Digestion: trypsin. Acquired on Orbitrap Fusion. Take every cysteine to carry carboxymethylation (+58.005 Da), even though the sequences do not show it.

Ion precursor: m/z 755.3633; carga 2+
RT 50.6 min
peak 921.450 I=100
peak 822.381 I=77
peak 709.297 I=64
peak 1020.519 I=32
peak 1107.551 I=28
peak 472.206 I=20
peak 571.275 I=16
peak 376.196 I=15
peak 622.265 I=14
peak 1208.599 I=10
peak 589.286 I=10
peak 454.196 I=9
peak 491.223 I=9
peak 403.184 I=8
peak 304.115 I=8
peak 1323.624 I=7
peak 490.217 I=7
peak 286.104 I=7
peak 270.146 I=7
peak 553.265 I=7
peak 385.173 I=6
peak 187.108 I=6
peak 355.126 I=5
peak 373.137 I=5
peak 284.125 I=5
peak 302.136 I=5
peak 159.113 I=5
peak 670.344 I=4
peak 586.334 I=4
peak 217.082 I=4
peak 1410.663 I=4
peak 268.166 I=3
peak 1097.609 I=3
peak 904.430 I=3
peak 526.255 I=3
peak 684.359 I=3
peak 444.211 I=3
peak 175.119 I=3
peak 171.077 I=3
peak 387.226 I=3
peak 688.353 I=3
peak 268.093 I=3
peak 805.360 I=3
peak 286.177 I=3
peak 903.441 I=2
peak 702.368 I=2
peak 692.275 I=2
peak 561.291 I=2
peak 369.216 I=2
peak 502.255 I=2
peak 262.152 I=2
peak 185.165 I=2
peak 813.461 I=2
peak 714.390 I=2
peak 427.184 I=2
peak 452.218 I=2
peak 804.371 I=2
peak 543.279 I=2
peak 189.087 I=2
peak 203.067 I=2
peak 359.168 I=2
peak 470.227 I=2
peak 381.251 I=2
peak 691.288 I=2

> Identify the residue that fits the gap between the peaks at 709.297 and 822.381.
Gap of 113.084 observed, consistent with residue mass 113.084 for leucine or isoleucine (L/I).

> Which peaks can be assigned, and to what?
159.113 a2; 171.077 int TS-H2O; 175.119 y1; 187.108 b2; 189.087 int TS; 203.067 int SD; 217.082 int DT; 262.152 y2; 268.166 int SVV-H2O; 284.125 b3-H2O; 286.104 int SDT-H2O; 286.177 int SVV; 302.136 b3; 304.115 int SDT; 359.168 y3-NH3; 376.196 y3; 385.173 b4-H2O; 387.226 int TSVV; 403.184 b4; 472.206 b5-H2O; 490.217 b5; 491.223 y4; 502.255 y9-NH3 2+; 561.291 a6; 571.275 b6-H2O; 589.286 b6; 622.265 y5; 670.344 b7-H2O; 688.353 b7; 691.288 y6-H2O; 692.275 y6-NH3; 709.297 y6; 804.371 y7-H2O; 805.360 y7-NH3; 822.381 y7; 903.441 y8-H2O; 904.430 y8-NH3; 921.450 y8; 1020.519 y9; 1107.551 y10; 1208.599 y11; 1323.624 y12; 1410.663 y13

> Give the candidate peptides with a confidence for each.
  VSDTSVVLSMDNSR | 0.99

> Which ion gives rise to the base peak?
m/z 921.450 is identified as y8, representing the last 8 residues (VLSMDNSR), charge 1+.